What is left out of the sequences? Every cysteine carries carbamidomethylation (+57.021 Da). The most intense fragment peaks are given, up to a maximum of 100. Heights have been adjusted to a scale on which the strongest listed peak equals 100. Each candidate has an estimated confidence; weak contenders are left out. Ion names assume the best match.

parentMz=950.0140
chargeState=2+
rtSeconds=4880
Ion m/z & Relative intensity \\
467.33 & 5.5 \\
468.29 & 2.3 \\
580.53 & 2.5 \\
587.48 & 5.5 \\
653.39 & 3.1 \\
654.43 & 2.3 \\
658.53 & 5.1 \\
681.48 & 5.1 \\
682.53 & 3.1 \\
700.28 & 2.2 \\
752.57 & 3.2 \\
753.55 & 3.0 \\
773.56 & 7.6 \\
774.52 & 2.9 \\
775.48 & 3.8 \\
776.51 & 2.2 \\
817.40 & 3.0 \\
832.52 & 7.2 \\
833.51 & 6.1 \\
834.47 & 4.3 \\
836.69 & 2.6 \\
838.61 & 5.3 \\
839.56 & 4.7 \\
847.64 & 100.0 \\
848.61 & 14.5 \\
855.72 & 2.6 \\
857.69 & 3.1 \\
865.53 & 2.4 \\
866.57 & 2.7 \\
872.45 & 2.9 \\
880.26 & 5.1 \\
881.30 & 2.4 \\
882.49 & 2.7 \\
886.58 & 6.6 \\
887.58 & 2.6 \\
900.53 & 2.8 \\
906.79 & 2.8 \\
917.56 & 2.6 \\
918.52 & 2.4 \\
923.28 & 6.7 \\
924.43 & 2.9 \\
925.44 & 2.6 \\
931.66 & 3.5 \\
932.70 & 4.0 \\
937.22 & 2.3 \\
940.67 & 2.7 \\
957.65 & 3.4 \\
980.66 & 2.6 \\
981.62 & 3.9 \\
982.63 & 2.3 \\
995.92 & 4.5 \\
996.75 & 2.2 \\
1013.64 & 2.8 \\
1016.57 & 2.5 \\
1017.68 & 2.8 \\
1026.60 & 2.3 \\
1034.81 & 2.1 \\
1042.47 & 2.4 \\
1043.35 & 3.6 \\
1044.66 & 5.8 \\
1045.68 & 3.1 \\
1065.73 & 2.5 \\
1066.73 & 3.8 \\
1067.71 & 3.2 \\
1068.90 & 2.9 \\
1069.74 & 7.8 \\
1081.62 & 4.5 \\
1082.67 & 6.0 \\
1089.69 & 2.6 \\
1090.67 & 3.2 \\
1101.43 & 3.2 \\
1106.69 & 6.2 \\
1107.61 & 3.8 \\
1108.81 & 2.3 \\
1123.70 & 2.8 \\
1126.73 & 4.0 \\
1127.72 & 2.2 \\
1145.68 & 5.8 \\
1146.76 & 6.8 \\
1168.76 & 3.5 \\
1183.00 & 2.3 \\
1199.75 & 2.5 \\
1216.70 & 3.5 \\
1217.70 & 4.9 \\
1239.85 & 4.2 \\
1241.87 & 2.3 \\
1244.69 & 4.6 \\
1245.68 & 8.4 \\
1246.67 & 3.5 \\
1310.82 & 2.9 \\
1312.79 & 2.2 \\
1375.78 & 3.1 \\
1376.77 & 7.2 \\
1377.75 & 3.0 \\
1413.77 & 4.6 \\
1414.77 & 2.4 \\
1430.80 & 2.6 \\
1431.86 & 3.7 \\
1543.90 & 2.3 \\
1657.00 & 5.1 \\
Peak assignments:
- y5, 587.48
- y6, 658.53
- y7, 773.56
- y8, 886.58
- y9, 957.65
- y10, 1044.66
- y11, 1145.68
- y12, 1216.70
- b8, 855.72
- b10, 1013.64
- b11, 1126.73
- b12, 1241.87
- b13, 1312.79
- y10-H2O, 1026.60
- y12-NH3, 1199.75
- y7 13C, 774.52
- y8 13C, 887.58
- y10 13C, 1045.68
Best match: LLILDDATSALDAGNQLR (confidence 0.90)
Molecular formula: C81H139N23O29; Monoisotopic mass: 1898.0109 Da; Precursor error: +1.3 ppm; Backbone bonds with an ion: 8 of 17; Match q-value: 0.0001

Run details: Sample source (organism): Rattus norvegicus. Recorded for this sample: material: neonatal rat cardiomyocytes, membrane protein fraction. Peptides were produced with trypsin as the protease. What were the spectra measured on? Orbitrap Fusion Lumos. Fragment tolerance: 0.5 m/z.